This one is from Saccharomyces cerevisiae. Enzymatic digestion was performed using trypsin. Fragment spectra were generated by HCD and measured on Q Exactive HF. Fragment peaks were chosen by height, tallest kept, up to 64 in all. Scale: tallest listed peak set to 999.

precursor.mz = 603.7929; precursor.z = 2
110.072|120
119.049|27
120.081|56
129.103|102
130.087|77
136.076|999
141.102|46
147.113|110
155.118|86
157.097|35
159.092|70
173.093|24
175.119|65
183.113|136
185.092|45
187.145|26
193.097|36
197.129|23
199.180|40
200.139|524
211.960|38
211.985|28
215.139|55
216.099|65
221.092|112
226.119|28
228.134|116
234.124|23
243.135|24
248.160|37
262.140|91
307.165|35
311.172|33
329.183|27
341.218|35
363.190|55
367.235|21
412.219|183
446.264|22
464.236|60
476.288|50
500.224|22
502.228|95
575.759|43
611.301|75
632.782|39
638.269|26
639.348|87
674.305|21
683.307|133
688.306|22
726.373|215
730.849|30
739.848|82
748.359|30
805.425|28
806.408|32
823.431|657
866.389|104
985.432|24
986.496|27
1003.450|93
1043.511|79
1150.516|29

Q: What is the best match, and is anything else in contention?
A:
1. YGYPSYSTIR | near certain, 99%

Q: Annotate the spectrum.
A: Imm-Y 136.076 | internal PS-CO 157.097 | y1 175.119 | internal PS 185.092 | internal TI-CO 187.145 | a2 193.097 | internal TI-H2O 197.129 | internal TI 215.139 | b2 221.092 | y5-H2O^2 311.172 | y7^2 412.219 | y4 476.288 | y5 639.348 | y6 726.373 | y7-H2O 805.425 | y7-NH3 806.408 | y7 823.431 | y8 986.496 | y9 1043.511

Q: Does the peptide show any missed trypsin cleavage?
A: It has none.

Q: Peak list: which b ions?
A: b2.

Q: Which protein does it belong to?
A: Large ribosomal subunit protein uL30A (RPL7A, P05737), residues 136 to 145 (shared; other genes: 1).